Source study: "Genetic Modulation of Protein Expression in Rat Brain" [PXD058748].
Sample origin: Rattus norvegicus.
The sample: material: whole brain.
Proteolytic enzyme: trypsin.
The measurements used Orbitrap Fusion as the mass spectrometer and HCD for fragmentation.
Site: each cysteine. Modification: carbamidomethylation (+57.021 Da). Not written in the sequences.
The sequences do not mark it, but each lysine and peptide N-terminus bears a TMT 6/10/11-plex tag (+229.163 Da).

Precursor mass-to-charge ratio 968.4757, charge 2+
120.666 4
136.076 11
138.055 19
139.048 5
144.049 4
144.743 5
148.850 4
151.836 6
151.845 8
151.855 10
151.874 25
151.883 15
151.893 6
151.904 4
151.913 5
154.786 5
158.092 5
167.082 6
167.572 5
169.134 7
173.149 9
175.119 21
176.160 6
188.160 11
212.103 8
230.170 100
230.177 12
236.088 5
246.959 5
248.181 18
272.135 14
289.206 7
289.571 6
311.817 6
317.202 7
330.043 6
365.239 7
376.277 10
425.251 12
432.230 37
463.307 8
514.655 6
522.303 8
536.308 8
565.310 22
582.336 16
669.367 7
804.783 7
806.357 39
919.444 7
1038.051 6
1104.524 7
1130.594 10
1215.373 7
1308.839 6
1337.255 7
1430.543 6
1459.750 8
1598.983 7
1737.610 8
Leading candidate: SDVCDLANYSPPVNR (0.99)
Modifications: only the fixed ones | Error: +0.5 ppm | Matched intensity: 47% | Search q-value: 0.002 | Order not shown by the fragments: V3-D5, A7-N8, P11-N14
Identified fragments:
y1 +R	175.119
y5	582.336
y6 +S	669.367
y10	1130.594
b1 +S	317.202
b2 +D	432.230
b5 +VCD	806.357
b6 +L	919.444
b8 +AN	1104.524
y1-NH3	158.092
y2-NH3	272.135
y5-NH3	565.310
a1	289.206
imm Y	136.076
tag ion	230.170